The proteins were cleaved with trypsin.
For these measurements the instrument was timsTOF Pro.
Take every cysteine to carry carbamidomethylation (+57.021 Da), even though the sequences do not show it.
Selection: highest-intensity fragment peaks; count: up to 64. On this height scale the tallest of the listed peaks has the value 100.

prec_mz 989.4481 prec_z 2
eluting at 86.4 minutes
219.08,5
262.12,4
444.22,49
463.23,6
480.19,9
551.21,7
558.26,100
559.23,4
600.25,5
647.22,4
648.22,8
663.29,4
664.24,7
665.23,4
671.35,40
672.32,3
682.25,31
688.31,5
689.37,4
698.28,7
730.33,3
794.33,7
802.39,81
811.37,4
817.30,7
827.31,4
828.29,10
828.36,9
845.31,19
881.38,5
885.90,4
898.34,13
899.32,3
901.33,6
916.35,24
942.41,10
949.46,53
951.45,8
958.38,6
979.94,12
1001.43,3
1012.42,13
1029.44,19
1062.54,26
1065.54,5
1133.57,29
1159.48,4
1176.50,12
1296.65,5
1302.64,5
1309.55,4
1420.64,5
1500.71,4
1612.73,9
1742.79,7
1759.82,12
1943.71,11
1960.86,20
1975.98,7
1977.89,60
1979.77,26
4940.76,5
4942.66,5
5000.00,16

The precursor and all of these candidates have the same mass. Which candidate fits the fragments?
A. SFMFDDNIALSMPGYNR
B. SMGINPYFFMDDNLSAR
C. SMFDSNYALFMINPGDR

C
Ion matches (b and y): 1 for A, 2 for B and 17 for C.

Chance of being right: 99%
Annotated peaks: y5+ = 558.26, y7+ = 802.39, precursor+ = 1977.89, y8+ = 949.46, y4+ = 444.22, y6+ = 671.35, b6+ = 682.25, y10+ = 1133.57, y9+ = 1062.54, b8+ = 916.35, b9+ = 1029.44, b7+ = 845.31, b8-H2O+ = 898.34, y15+ = 1759.82, b10+ = 1176.50, b7-NH3+ = 828.29, y14+ = 1612.73, b6-H2O+ = 664.24, y15-NH3+ = 1742.79, int. ALFM = 463.23, b2+ = 219.08, b12+ = 1420.64, y11+ = 1296.65, b7-H2O+ = 827.31, b10-NH3+ = 1159.48, b6-NH3+ = 665.23, b8-NH3+ = 899.32